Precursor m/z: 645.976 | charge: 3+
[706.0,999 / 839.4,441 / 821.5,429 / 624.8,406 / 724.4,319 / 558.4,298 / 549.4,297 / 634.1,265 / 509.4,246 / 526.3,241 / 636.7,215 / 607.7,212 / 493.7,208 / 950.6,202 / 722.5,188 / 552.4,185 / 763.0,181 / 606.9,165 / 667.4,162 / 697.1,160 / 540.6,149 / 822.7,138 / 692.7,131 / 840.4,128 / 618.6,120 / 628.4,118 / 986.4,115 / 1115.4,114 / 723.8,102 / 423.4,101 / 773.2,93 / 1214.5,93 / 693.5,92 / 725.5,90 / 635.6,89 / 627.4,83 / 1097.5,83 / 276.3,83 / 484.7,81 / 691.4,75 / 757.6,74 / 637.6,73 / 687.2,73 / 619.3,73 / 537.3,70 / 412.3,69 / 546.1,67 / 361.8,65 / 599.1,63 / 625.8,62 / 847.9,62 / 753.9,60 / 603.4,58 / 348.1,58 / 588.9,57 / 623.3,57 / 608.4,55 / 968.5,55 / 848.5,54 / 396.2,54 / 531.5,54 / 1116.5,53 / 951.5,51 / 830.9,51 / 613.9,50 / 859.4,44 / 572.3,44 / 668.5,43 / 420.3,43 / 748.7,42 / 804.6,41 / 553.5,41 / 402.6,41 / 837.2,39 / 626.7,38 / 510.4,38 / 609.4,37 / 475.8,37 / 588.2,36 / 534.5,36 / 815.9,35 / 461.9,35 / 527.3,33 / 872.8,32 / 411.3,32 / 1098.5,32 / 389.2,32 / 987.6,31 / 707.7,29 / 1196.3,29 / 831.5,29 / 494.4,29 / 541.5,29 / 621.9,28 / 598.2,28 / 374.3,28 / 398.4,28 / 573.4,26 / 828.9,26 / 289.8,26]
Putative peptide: IKVANPVVEM[+15.9949]DGDEM[+15.9949]TR
ID confidence: very high
PTMs: oxidation on M10 and oxidation on M15
Chemical formula: C79H134N22O30S2
Share of listed intensity explained: 62%
Bond coverage: 12 of 16
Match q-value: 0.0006
Measured neutral mass: 1934.906 Da
Residues whose order the peaks leave open: I1-K2, V3-A4, P6-V7, T16-R17
Annotation: {"y2": 276.3, "b4": 412.3, "y3": 423.4, "b9++": 475.8, "y8-H2O++": 484.7, "y8++": 493.7, "b5-NH3": 509.4, "b5-NH3 M+1": 510.4, "b5": 526.3, "b5 M+1": 527.3, "b10-H2O++": 540.6, "b10++ or y9-H2O++": 549.4, "y4": 552.4, "y4 M+1": 553.5, "y9++": 558.4, "b11++": 606.9, "y10++": 607.7, "b12++": 635.6, "y5": 667.4, "y5 M+1": 668.5, "b13++": 692.7, "y12++": 706.0, "b7": 722.5, "y6": 724.4, "y6 M+1": 725.5, "y13++": 763.0, "b8": 821.5, "b8 M+1": 822.7, "y7": 839.4, "y7 M+1": 840.4, "y15++": 847.9, "b9": 950.6, "b9 M+1": 951.5, "y8": 986.4, "y8 M+1": 987.6, "b10 or y9-H2O": 1097.5, "y9": 1115.4, "y9 M+1": 1116.5, "y10": 1214.5}

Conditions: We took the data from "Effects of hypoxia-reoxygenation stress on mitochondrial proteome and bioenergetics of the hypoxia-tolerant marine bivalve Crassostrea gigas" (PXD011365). Sample source (organism): Magallana gigas. The sample: material: gill mitochondria. The protease used was trypsin. The fragments were produced by CID. Low-resolution MS/MS; allow 0.5 m/z on fragment masses.